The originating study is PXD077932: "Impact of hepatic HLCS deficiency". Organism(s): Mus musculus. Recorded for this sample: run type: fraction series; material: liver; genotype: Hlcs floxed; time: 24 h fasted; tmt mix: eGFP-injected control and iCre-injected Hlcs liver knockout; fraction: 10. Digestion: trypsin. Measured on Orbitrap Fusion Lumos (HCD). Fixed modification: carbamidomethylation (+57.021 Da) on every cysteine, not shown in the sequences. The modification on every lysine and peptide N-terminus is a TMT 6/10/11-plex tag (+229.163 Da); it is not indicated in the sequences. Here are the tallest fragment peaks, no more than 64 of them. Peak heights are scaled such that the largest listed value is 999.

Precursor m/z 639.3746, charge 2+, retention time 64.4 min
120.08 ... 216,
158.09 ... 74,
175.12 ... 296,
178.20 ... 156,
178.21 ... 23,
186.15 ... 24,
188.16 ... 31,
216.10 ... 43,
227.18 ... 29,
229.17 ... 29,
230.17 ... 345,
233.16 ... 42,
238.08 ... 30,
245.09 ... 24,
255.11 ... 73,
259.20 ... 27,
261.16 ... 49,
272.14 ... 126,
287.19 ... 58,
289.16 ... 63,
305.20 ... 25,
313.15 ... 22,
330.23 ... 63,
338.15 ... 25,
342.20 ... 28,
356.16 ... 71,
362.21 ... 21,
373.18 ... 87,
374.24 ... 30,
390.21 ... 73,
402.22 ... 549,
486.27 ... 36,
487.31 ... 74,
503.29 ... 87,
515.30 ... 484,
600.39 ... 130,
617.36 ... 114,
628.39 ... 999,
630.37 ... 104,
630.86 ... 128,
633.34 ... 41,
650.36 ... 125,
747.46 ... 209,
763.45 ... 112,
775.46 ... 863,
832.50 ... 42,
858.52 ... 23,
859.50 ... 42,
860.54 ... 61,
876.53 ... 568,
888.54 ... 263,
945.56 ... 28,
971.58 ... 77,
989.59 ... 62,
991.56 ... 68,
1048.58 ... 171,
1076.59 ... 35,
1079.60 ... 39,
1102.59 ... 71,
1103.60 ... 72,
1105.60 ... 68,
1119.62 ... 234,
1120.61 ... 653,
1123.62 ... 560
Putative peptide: GDLLFLTNR - firm, 99%
Modified residues: only the fixed ones
Formula: C55[13C]4H97N14[15N]O16
Mass error: +0.3 ppm
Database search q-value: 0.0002
From protein: Signal peptidase complex catalytic subunit SEC11A (Sec11a, Q9R0P6)
Residues: 64-72
Order not fixed by the main ion series: none
What each peak is:
- 120.08: F immonium
- 158.09: y_1-NH3
- 175.12: y_1
- 216.10: int TN
- 227.18: int LL
- 230.17: whole tag
- 233.16: int LF-CO
- 259.20: a_1
- 261.16: int LF
- 272.14: y_2-NH3
- 287.19: b_1
- 289.16: y_2
- 342.20: int DLL
- 362.21: int FLT
- 373.18: y_3-NH3
- 374.24: int LLF
- 390.21: y_3
- 402.22: b_2
- 486.27: y_4-NH3
- 487.31: a_3
- 503.29: y_4
- 515.30: b_3
- 600.39: a_4
- 628.39: b_4
- 630.37: precursor-H2O++
- 630.86: precursor-NH3++
- 633.34: y_5-NH3
- 650.36: y_5
- 747.46: a_5
- 763.45: y_6
- 775.46: b_5
- 858.52: y_7-H2O
- 859.50: y_7-NH3
- 860.54: a_6
- 876.53: y_7
- 888.54: b_6
- 971.58: b_7-H2O
- 989.59: b_7
- 991.56: y_8